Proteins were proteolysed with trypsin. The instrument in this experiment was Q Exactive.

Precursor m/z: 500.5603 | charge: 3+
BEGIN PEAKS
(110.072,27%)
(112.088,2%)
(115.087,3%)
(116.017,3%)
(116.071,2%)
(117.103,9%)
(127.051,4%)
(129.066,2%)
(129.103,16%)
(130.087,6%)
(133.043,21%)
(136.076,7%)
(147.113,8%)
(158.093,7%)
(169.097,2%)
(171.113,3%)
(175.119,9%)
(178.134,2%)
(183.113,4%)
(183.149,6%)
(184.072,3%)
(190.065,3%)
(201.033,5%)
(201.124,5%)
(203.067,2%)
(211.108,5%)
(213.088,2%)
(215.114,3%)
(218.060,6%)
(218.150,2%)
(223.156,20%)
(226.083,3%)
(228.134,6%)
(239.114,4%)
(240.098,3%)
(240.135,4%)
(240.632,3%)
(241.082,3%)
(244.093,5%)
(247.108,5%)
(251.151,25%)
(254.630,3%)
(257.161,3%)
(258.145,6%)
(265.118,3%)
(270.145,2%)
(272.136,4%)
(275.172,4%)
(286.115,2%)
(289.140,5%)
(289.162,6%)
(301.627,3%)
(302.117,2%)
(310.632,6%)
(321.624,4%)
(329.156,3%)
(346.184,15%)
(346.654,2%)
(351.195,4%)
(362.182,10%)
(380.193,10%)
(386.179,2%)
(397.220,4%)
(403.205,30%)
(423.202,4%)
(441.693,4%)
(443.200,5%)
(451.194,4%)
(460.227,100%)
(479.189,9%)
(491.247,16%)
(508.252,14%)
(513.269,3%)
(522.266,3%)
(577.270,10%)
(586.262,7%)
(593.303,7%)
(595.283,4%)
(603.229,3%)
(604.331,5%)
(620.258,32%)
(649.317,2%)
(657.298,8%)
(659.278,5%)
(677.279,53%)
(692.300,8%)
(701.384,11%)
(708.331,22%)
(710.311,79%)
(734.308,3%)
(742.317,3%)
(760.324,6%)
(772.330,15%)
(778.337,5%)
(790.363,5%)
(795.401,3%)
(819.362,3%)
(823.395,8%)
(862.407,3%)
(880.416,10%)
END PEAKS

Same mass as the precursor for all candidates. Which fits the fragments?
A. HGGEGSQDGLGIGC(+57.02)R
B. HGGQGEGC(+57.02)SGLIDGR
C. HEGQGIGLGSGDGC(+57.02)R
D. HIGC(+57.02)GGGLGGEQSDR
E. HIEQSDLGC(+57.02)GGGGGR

The answer is E. The counts of b and y ions that match are 1 for A, 1 for B, 1 for C, 2 for D and 17 for E.

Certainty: very strong
Fragment matches: imm. H = 110.072, imm. R-NH3 = 112.088, imm. C(cam) = 133.043, y1-NH3 = 158.093, internal LG = 171.113, y1 = 175.119, internal GC(+57.02)-CO = 190.065, internal SD = 203.067, y2-NH3 = 215.114, internal GC(+57.02) = 218.060, a2 = 223.156, b2 = 251.151, b4 2+ = 254.630, y3-NH3 = 272.136, b5-H2O 2+ = 289.140, y3 = 289.162, y7-NH3 2+ = 302.117, y7 2+ = 310.632, y4-NH3 = 329.156, y4 = 346.184, b6-H2O 2+ = 346.654, b3-H2O = 362.182, b3 = 380.193, y5-NH3 = 386.179, y5 = 403.205, y6-NH3 = 443.200, y6 = 460.227, b4 = 508.252, b5-H2O = 577.270, b5 = 595.283, y7-NH3 = 603.229, y7 = 620.258, y8 = 677.279, b6-H2O = 692.300, b6 = 710.311, y9 = 790.363, a7 = 795.401, b7 = 823.395, b8-H2O = 862.407, b8 = 880.416